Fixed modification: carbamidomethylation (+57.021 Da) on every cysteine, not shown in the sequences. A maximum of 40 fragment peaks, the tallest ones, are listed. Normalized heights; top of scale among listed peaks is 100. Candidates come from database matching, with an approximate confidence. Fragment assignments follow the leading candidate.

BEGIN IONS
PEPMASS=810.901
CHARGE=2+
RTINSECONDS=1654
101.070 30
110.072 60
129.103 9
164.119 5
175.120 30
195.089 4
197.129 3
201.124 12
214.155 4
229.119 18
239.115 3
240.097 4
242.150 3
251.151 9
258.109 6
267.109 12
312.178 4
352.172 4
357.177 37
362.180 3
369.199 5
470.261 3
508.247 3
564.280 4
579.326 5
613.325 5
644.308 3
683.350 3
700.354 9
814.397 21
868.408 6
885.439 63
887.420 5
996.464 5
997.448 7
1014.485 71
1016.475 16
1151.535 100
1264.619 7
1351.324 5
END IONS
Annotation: y1 +R at 175.120 | y2 +H at 312.178 | y3 +G at 369.199 | y5 +ML at 613.325 | y6 +S at 700.354 | y7 +N at 814.397 | y8 +A at 885.439 | y9 +E at 1014.485 | y10 +H at 1151.535 | y11 +L at 1264.619 | b2 +VE at 229.119 | b3 +Q at 357.177 | b4 +L at 470.261 | y3-NH3 at 352.172 | y8-NH3 at 868.408 | y9-H2O at 996.464 | y9-NH3 at 997.448 | a2 at 201.124 | internal GH at 195.089 | internal QL-CO at 214.155 | internal HE-CO at 239.115 | internal EQ-H2O at 240.097 | internal QL at 242.150 | internal LH at 251.151 | internal EQ at 258.109 | internal HE at 267.109 | imm Q at 101.070 | imm H at 110.072
Leading candidate: VEQLHEANSMLGHR
Chance of being right: 99%
Other possibilities: none
Modified residues: none; Formula: C67H109N23O22S; Theoretical neutral mass: 1619.7838 Da

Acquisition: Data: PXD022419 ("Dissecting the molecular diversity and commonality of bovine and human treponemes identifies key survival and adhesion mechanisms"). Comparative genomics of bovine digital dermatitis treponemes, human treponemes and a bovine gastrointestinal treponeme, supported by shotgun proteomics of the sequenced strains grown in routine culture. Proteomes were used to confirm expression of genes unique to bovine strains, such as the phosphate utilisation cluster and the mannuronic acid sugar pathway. The sample: material: cell pellet. The peptides come from proteins digested with trypsin. Source instrument: Q Exactive.